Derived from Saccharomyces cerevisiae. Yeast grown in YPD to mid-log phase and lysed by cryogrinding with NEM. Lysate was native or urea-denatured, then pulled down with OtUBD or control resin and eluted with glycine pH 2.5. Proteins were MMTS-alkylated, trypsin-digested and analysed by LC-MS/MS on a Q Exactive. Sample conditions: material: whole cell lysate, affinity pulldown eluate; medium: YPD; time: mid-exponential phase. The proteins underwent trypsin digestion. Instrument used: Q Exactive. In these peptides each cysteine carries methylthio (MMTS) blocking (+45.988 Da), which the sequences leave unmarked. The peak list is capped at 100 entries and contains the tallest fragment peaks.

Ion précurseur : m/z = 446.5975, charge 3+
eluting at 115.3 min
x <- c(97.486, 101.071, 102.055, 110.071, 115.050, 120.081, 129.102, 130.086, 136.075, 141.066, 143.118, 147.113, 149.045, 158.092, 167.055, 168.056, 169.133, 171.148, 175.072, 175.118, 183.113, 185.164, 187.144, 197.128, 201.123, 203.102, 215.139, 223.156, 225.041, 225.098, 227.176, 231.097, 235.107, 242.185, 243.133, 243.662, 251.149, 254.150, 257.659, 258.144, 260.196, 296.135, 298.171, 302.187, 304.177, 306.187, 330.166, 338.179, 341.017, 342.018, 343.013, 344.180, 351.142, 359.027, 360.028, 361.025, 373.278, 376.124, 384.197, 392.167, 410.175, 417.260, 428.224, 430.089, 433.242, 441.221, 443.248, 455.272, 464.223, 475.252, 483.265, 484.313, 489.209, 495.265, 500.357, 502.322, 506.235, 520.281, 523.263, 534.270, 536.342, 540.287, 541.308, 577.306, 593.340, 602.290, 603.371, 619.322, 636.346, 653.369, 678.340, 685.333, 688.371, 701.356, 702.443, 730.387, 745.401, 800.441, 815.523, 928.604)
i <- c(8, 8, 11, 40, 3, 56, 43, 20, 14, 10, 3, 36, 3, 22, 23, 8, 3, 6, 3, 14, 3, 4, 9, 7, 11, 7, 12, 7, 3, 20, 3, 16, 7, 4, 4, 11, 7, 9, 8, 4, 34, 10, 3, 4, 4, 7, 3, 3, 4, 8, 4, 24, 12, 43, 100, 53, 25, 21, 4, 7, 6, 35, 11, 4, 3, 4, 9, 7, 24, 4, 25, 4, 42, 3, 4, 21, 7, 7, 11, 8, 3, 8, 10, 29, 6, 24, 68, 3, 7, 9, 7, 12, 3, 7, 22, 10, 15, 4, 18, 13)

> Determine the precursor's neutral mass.
Using (m/z − 1.00728) × 3, the mass is 1336.771 Da.

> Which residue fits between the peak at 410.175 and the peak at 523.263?
The interval measures 113.088 and matches leucine or isoleucine (L/I), residue mass 113.084.

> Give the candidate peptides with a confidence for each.
* NASHILVTELLK (0.99)

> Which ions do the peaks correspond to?
147.113	y1
260.196	y2
373.278	y3
187.144	y3++
502.322	y4
603.371	y5
302.187	y5++
702.443	y6
815.523	y7
928.604	y8
410.175	b4
523.263	b5
636.346	b6
129.102	y1-H2O
130.086	y1-NH3
242.185	y2-H2O
484.313	y4-H2O
392.167	b4-H2O
506.235	b5-NH3
619.322	b6-NH3
158.092	a2
495.265	a5
296.135	int(ASH)
330.166	int(VTE)
338.179	int(SHI)
344.180	int(TEL)
443.248	int(LVTE)
102.055	imm(E)
110.071	imm(H)

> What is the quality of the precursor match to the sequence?
The theoretical m/z is 446.5978, which gives an error of -0.6 ppm.

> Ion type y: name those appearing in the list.
y1, y2, y3, y4, y5, y6, y7 and y8.